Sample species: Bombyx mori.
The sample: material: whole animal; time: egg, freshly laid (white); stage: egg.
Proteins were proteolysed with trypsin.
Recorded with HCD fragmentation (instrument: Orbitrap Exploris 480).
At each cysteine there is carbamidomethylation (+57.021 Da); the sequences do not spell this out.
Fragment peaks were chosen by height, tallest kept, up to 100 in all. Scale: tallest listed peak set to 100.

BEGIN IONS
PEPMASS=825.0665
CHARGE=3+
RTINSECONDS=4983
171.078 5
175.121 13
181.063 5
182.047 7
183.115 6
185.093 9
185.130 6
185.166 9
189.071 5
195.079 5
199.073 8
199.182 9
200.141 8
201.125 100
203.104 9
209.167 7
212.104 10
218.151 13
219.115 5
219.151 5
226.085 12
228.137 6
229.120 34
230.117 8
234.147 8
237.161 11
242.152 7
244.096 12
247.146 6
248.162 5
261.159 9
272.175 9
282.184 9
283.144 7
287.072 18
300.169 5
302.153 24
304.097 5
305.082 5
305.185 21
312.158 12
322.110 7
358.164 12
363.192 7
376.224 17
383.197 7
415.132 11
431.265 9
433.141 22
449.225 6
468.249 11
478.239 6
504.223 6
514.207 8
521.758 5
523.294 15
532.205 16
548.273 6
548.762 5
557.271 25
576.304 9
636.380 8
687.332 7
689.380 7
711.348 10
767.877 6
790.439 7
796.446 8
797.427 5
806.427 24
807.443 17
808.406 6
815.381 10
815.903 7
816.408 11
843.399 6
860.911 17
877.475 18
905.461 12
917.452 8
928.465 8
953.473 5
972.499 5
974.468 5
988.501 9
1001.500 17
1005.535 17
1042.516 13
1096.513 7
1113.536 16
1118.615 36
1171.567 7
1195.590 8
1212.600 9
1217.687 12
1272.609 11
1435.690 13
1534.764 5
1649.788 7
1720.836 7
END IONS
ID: DIENPAIADVYTEHSCQVNVAK (confidence 0.99)
Modified residues: only the fixed ones
Formula: C105H165N29O38S
Mass error: +7.5 ppm
Bond coverage: 14 of 21
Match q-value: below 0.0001
Protein: Actin-interacting protein 1 (A0A8R2AI39)
Protein positions: 44-65
Observed mass: 2472.178 Da
What each peak is: 218.151 [y2]; 431.265 [y4]; 905.461 [y8]; 1042.516 [y9]; 521.758 [y9^2]; 1171.567 [y10]; 1272.609 [y11]; 1435.690 [y12]; 1534.764 [y13]; 767.877 [y13^2]; 1649.788 [y14]; 860.911 [y15^2]; 917.452 [y16^2]; 1001.500 [y18^2]; 229.120 [b2]; 358.164 [b3]; 200.141 [y2-18]; 201.125 [a2]; 282.184 [internal-PAI]; 283.144 [internal-NPA]; 468.249 [internal-PAIAD]